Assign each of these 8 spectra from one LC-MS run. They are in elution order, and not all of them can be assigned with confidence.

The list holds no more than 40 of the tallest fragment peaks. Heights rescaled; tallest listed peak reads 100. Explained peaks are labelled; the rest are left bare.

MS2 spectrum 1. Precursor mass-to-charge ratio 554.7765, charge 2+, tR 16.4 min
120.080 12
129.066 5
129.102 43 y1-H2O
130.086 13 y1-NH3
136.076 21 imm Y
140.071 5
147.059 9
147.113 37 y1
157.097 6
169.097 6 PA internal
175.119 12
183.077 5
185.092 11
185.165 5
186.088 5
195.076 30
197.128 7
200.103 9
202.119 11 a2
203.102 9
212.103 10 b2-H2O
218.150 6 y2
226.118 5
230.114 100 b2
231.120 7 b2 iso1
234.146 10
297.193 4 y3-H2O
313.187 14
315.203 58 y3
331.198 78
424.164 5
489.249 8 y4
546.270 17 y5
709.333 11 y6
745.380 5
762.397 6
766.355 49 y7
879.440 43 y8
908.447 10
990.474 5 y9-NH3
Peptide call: TQIGYGC[+71.0371]PAK [likely, 75%]

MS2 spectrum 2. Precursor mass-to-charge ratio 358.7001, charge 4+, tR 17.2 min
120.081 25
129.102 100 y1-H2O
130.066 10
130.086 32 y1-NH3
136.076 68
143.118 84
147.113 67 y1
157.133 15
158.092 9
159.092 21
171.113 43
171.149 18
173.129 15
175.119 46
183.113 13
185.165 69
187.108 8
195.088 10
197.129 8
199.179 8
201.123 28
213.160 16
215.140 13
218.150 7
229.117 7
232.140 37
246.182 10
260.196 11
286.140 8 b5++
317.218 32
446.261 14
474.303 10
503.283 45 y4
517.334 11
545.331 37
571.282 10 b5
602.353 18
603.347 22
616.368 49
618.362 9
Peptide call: KEDTPINKEINK picked at isotope +3 [unlikely, 30%]; LEKTDPEVAGEIK picked at isotope +3 [unlikely, 15%]
The fragments do not clearly separate these candidates.

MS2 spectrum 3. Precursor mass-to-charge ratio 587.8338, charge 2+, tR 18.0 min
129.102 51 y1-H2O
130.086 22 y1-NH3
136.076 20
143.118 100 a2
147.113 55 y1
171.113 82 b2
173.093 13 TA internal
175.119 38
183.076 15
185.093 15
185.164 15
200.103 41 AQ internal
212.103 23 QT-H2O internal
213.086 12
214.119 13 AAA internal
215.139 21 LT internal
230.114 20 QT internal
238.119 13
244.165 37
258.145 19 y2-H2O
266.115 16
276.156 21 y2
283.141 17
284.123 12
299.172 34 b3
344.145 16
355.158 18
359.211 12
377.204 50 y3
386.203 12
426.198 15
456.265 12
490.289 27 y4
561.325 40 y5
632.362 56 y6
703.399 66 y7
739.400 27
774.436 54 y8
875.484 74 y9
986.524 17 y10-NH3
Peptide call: VAQTAAAALTEK picked at isotope +1 [probable, 90%]
Modified residues: none; Elemental formula: C50H88N14O18; Calculated mass: 1172.6401 Da; Bond coverage: 10 of 11; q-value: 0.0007; Species: Gallus gallus

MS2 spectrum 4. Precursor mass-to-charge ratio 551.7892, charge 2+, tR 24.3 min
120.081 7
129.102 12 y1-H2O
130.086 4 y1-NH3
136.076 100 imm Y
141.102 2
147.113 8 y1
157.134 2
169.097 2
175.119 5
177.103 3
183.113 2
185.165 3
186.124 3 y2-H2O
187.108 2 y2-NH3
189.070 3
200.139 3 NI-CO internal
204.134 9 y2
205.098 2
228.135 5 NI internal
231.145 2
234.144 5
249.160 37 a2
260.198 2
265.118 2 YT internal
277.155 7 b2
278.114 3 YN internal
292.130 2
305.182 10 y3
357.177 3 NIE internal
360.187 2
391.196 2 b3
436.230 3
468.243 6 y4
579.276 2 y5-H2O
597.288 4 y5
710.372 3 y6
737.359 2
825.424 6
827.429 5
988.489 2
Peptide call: LYNIEYTGK picked at isotope +2 [possible, 50%]; LYNLEYTGK picked at isotope +2 [possible, 50%]
The sequence fits with Ile and with Leu.

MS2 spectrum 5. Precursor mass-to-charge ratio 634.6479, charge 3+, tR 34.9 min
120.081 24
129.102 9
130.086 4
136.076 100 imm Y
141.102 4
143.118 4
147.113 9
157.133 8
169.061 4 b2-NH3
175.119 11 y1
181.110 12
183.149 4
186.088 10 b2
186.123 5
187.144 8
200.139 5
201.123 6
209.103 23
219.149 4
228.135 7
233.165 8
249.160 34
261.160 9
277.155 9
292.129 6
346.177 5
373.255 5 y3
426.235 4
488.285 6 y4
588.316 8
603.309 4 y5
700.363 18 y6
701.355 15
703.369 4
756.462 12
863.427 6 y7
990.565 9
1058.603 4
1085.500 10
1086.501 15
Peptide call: GQNLLGYYQYPDDVVR picked at isotope +2 [probable, 90%]
Modified residues: none; Elemental formula: C86H126N22O27; Calculated mass: 1898.9163 Da; Bond coverage: 7 of 15; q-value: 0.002

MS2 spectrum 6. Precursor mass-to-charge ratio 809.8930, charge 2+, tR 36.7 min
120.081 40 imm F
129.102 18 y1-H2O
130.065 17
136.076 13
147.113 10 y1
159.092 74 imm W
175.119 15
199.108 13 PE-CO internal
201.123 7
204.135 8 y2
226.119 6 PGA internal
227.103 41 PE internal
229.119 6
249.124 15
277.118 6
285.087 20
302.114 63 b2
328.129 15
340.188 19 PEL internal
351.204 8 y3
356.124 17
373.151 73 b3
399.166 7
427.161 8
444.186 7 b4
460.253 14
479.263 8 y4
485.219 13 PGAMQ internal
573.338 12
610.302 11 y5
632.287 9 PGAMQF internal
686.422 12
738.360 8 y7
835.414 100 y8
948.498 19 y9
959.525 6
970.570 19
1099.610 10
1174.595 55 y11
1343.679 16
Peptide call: WDAAPELPGAMQFGK picked at isotope +1 [confident, 99%]
Modified residues: none; Elemental formula: C74H108N18O21S; Calculated mass: 1616.7657 Da; Bond coverage: 11 of 14; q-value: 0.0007

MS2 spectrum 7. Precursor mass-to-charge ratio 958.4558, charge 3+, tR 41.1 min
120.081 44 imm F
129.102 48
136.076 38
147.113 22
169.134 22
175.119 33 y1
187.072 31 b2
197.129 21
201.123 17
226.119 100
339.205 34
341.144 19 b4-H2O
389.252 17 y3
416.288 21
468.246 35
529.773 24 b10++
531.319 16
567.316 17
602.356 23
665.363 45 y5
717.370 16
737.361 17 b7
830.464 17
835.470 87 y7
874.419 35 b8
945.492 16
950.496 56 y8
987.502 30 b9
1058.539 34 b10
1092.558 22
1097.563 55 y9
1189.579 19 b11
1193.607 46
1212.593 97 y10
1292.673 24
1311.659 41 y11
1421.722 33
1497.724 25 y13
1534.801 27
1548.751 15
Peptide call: ADATIHQHLAMGEGEVDFDGIFETLR picked at isotope +1 [confident, 99%]
Modified residues: none; Elemental formula: C125H190N34O42S; Calculated mass: 2871.3498 Da; Bond coverage: 15 of 25; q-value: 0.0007

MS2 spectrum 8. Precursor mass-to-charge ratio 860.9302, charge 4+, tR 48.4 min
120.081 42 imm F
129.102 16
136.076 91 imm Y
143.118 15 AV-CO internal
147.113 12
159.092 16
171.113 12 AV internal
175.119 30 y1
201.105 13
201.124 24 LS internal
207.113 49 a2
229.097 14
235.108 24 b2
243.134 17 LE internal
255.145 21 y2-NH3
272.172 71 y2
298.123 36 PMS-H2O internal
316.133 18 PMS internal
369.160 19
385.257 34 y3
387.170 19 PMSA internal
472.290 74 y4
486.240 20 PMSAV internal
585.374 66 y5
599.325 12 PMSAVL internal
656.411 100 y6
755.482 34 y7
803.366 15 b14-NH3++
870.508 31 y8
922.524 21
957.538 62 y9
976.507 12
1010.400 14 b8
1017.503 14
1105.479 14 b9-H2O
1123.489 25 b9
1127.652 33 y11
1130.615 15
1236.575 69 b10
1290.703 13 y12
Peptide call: SFMYNEHTILPMSAVLEGEYGLSDVALSIPR picked at isotope +1 [confident, 99%]
Modified residues: none; Elemental formula: C154H239N37O48S2; Calculated mass: 3438.6840 Da; Bond coverage: 15 of 30; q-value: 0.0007

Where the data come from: The peptides come from proteins digested with trypsin. Acquisition details: instrument Q Exactive HF, fragmentation HCD.